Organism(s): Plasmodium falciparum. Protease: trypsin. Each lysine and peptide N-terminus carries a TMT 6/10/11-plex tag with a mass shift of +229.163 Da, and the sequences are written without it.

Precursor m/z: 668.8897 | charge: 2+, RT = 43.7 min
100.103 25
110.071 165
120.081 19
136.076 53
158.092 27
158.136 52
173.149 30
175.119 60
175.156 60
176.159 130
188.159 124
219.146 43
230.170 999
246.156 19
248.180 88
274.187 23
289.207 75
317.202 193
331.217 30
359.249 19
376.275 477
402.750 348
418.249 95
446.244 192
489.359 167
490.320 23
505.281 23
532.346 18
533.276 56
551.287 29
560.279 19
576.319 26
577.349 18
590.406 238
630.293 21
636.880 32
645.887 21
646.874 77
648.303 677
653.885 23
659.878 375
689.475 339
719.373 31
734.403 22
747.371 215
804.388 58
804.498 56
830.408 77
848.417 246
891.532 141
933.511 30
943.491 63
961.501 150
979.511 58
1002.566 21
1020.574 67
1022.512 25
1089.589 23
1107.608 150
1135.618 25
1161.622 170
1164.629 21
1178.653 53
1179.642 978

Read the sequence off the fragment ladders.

A neutral mass of 1335.765 Da follows from the precursor at m/z 668.8897 with charge 2+.

We read the y series from the C-terminus, starting from water plus a proton (19.018):
y1 376.275: +357.257 = K(+229.16)
y2 489.359: +113.084 = L/I
y3 590.406: +101.047 = T
y4 689.475: +99.069 = V
y5 804.498: +115.023 = D
y6 891.532: +87.034 = S
y7 1020.574: +129.042 = E
MH+ minus the last y ion: 316.20 = S with the terminal +229.16

b series, N-terminal end first, starting from the mass of a proton (1.007):
b1 317.202: +316.195 = S with the terminal +229.16
b2 446.244: +129.042 = E
b3 533.276: +87.032 = S
b4 648.303: +115.027 = D
b5 747.371: +99.068 = V
b6 848.417: +101.046 = T
b7 961.501: +113.084 = L/I
Taking water and the last b ion from MH+ leaves 357.26 = K(+229.16)

The assignment is SESDVTLK, and calculation gives its mass as 1335.765 Da. The ladders do not distinguish L from I.

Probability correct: 0.99
Peaks accounted for:
  230.170 tag ion
  648.303 b4
  376.275 y1
  659.878 prec-H2O^2+
  689.475 y4
  848.417 b6
  590.406 y3
  747.371 b5
  317.202 b1
  446.244 b2
  489.359 y2
  961.501 b7
  891.532 y6
  418.249 a2
  830.408 b6-H2O
  289.207 a1
  1020.574 y7
  943.491 b7-H2O
  533.276 b3
  804.498 y5
  719.373 a5
  933.511 a7
  505.281 a3
  630.293 b4-H2O
  1002.566 y7-H2O
  359.249 y1-NH3